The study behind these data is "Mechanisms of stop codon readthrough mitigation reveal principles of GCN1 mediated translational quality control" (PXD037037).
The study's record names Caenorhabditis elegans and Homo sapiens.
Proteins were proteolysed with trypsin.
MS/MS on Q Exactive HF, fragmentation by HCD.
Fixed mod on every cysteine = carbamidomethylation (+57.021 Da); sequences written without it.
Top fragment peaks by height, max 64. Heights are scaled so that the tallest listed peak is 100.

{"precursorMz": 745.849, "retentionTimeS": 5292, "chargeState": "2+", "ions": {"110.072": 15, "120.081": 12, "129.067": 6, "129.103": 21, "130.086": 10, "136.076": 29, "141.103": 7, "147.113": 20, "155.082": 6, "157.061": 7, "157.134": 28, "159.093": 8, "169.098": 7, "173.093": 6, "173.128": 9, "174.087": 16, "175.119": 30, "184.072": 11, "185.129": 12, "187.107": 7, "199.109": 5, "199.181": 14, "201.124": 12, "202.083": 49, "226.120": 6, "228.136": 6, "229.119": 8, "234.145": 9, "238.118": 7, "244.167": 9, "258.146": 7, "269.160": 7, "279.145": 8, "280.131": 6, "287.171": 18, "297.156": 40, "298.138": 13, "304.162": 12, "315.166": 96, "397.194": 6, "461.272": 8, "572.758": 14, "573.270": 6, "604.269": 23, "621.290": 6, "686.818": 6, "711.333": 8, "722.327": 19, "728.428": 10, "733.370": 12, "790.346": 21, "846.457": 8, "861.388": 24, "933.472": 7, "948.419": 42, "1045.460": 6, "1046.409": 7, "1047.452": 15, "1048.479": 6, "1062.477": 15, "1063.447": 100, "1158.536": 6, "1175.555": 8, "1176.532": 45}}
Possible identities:
#1 NSLIN(+0.98)SAWGNEER 0.99
Modifications: deamidation on N5; Molecular formula: C62H95N19O24; Theoretical neutral mass: 1489.6797 Da; Bond coverage: 9 of 12; Protein: 32 kDa GBP (lec-2, Q20684); Residues: 1172-1184; Protein's organism: Caenorhabditis elegans; Neutral mass: 1489.683 Da; Order not fixed by the main ion series: N1-S2, G9-E11
Interpreted peaks: 175.119: y1; 304.162: y2; 604.269: y5; 790.346: y6; 861.388: y7; 948.419: y8; 1063.447: y9; 1176.532: y10; 202.083: b2; 315.166: b3; 184.072: b2-H2O; 297.156: b3-H2O; 298.138: b3-NH3; 174.087: a2; 287.171: a3; 173.128: internal SL-CO; 201.124: internal SL; 229.119: internal IN(+0.98); 159.093: imm W